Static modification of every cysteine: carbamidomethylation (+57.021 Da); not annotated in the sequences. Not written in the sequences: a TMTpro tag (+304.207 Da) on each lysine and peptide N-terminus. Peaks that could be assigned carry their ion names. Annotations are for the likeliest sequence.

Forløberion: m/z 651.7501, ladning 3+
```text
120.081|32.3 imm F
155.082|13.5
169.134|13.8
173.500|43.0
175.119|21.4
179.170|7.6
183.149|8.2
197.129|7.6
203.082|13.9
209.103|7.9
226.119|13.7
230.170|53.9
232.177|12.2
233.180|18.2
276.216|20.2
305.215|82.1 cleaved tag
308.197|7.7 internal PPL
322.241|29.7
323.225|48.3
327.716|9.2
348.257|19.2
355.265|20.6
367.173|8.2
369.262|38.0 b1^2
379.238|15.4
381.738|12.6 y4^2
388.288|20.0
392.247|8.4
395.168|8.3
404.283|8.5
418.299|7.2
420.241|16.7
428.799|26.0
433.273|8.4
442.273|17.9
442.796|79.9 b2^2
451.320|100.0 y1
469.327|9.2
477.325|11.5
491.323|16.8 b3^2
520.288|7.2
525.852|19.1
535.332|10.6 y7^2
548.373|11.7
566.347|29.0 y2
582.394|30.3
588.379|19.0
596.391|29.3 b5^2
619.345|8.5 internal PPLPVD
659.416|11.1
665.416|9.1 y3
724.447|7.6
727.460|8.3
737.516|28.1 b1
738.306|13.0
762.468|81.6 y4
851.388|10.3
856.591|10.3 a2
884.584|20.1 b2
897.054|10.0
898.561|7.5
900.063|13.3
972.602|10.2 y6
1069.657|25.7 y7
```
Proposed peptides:
1. KFPPLPVDK - 0.99
Modifications: only the fixed ones
Explained intensity: 47%
Bonds covered: 7 of 8
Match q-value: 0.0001
Order not fixed by the main ion series: P4-L5

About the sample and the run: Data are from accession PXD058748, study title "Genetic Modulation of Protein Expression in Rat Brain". Source species: Rattus norvegicus. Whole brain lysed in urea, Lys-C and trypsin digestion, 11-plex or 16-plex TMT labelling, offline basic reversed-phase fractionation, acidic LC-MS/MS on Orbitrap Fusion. Conditions of this sample: material: whole brain. The protease here was trypsin. Run on Orbitrap Fusion, fragmented with HCD.